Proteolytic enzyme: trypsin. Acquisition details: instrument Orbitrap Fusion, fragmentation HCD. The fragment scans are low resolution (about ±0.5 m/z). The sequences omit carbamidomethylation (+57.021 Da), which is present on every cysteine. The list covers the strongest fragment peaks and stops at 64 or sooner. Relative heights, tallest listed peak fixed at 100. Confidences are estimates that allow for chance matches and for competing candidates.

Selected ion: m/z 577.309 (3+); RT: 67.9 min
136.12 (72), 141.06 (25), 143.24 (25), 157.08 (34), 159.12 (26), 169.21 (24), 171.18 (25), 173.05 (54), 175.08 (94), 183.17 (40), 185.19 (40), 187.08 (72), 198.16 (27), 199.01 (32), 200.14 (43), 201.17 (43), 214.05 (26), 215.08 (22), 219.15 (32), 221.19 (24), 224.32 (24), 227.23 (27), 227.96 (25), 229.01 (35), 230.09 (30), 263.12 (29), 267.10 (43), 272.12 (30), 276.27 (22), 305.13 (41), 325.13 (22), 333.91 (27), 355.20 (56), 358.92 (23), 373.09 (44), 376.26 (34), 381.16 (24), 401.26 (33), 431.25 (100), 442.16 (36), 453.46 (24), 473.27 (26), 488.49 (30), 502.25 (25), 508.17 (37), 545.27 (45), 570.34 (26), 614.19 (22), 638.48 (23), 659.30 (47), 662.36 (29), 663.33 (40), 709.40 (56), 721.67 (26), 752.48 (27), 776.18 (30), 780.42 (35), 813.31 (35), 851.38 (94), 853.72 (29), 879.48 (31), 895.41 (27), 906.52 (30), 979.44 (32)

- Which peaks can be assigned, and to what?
  175.08 → y1 +R
431.25 → y4 +AGQ
709.40 → y6 +YD
355.20 → y6++
780.42 → y7 +A
851.38 → y8 +A
979.44 → y9 +Q
263.12 → b5++
638.48 → b6 +L
376.26 → b7++ +L
879.48 → b8 +Q
157.08 → y1-H2O
136.12 → imm(Y)

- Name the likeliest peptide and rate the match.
  TKPTPLLQAAYDAGQR
ID confidence: 0.99
Not ruled out: none close